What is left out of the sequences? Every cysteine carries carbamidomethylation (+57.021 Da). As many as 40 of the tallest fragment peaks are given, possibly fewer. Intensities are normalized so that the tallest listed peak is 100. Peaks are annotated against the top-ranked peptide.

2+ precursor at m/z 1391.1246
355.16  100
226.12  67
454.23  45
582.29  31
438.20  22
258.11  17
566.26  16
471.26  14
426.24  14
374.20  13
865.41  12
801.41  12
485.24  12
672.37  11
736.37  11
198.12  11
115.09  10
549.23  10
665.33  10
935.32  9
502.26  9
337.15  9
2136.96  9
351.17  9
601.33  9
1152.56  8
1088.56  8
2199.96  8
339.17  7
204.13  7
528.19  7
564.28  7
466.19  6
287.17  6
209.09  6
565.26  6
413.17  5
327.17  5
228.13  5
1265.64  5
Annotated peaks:
- a(2), 198.12
- y(2), 204.13
- b(2)-NH3, 209.09
- b(2), 226.12
- int VQ, 228.13
- int QE, 258.11
- y(3)-CH4SO, 287.17
- a(3), 327.17
- b(3)-H2O, 337.15
- y(3), 351.17
- b(3), 355.16
- y(4)-CH4SO, 374.20
- int PAED, 413.17
- a(4), 426.24
- y(4), 438.20
- b(4), 454.23
- int QEVQ, 485.24
- y(5)-CH4SO, 502.26
- int PAEDD, 528.19
- y(5)-NH3, 549.23
- b(5)-H2O, 564.28
- b(5)-NH3, 565.26
- y(5), 566.26
- b(5), 582.29
- y(6)-CH4SO, 601.33
- y(6), 665.33
- y(7)-CH4SO, 672.37
- y(7), 736.37
- y(8)-CH4SO, 801.41
- y(8), 865.41
- y(11)-CH4SO, 1088.56
- y(11), 1152.56
- y(12), 1265.64
- y(20), 2199.96
Candidates, best first:
1. PQEVQPAEDDYEDLSTVEAVQSM(+15.99)GK (prob. 0.99)
Elemental formula: C116H181N29O48S
Calculated monoisotopic mass: 2780.2335 Da
Neutral mass: 2780.235 Da

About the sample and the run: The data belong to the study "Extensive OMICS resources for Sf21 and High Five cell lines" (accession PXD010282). Species listed for the study: Spodoptera frugiperda and Trichoplusia ni. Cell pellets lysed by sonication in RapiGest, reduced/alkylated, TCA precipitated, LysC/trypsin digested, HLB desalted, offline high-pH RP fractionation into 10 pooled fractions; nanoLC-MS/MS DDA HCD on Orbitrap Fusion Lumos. Sample details: strain: Sf21; material: cells; extract: tryptic peptides, high pH reversed-phase prefractionated; method: MaxQuant Andromeda peak list, HCD FTMS. Digestion: trypsin. Multiply charged fragments may be listed at their singly charged m/z, since the data were charge-deconvoluted.